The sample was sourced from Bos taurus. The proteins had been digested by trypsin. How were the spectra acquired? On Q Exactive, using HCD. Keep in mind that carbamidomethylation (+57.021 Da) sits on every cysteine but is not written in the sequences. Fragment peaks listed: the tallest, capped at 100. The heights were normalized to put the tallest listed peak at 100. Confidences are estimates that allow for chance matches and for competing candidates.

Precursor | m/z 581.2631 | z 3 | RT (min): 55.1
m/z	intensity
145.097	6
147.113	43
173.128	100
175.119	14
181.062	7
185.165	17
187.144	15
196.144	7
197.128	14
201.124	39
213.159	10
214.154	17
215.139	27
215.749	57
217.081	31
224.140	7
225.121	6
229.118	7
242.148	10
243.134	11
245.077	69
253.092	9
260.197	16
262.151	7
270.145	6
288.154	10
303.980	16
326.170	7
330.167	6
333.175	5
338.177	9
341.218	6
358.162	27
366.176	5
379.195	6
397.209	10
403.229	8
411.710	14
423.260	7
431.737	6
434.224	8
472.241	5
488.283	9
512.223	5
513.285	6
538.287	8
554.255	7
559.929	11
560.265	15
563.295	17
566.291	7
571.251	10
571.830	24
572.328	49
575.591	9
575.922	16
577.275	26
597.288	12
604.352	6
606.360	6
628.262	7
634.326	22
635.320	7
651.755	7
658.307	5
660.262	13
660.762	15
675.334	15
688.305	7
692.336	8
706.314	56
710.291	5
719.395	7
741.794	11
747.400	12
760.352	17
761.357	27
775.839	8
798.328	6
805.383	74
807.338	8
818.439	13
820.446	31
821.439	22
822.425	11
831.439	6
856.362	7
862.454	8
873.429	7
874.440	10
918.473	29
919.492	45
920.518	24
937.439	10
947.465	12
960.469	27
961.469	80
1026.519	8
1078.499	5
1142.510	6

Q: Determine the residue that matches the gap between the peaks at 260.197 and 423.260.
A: Taking the difference yields 163.063, in agreement with tyrosine (Y), residue mass 163.063.

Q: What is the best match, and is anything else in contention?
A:
#1 KDDLEGM[+15.9949]DFHDYLK, probability 99%

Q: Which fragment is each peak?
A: 147.113 -> y1; 260.197 -> y2; 423.260 -> y3; 538.287 -> y4; 338.177 -> y5^2; 411.710 -> y6^2; 937.439 -> y7; 571.251 -> y9^2; 807.338 -> y13^2; 472.241 -> b4; 658.307 -> b6; 660.262 -> b11^2; 741.794 -> b12^2; 798.328 -> b13^2; 805.383 -> y6-NH3; 856.362 -> b8-CH4SO; 651.755 -> b11-NH3^2; 559.929 -> precursor-CH4SO^3; 575.591 -> precursor-NH3^3; 560.265 -> precursor-CH4SO^3 13C; 575.922 -> precursor-NH3^3 13C; 660.762 -> b11^2 13C
Probably mixed in: SISLYYTGEK (2+), giving 201.124 -> b2; 288.154 -> b3; 333.175 -> y3; 434.224 -> y4; 597.288 -> y5; 760.352 -> y6; 873.429 -> y7; 960.469 -> y8